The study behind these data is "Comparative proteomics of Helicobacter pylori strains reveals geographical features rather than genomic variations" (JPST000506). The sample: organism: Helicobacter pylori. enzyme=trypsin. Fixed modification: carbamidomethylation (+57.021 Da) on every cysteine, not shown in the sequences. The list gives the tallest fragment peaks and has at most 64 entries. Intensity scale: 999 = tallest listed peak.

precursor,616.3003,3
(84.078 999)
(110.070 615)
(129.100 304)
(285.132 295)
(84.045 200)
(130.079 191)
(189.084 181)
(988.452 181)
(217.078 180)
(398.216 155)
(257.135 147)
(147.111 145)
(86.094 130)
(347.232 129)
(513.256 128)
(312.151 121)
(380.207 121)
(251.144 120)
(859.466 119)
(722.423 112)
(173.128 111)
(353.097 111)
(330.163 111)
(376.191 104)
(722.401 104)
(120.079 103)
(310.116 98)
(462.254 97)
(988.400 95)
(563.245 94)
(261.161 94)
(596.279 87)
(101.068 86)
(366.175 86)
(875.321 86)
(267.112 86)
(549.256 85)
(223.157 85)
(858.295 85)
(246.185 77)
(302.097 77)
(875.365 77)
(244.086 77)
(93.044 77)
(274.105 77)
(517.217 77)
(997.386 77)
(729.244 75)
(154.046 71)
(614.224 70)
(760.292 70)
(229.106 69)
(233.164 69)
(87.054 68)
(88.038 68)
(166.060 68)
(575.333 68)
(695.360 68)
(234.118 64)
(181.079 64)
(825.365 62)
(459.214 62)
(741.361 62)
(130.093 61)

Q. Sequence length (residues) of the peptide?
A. Residues: 16.

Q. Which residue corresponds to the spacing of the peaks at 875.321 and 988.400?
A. The match is leucine or isoleucine (L/I): gap 113.079, residue mass 113.084.

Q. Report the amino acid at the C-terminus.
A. K (lysine).

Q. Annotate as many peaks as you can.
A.
| m/z | ion |
|---|---|
| 147.111 | y1 |
| 246.185 | y2 |
| 347.232 | y3 |
| 462.254 | y4 |
| 575.333 | y5 |
| 722.401 | y6 |
| 859.466 | y7 |
| 517.217 | b5 |
| 760.292 | b7 |
| 875.321 | b8 |
| 988.400 | b9 |
| 563.245 | b10(2+) |
| 129.100 | y1-H2O |
| 614.224 | b6-NH3 |
| 858.295 | b8-NH3 |
| 274.105 | internal SEG |
| 302.097 | internal EGD |
| 312.151 | internal LDT-H2O |
| 330.163 | internal LDT |
| 366.175 | internal DLH |
| 398.216 | internal LHF |
| 84.045 | imm. E-H2O |
| 84.078 | imm. K-NH3 |
| 86.094 | imm. L/I |
| 87.054 | imm. N |
| 88.038 | imm. D |
| 110.070 | imm. H |
| 120.079 | imm. F |

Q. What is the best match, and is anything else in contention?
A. KSEGDNEDLHFLDTVK (99%)

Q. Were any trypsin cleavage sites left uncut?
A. Yes, 1: after K1.

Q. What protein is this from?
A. Fumarate reductase flavoprotein subunit (frdA, O06913, Helicobacter pylori), residues 60 to 75.

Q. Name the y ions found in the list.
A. y1, y2, y3, y4, y5, y6 and y7.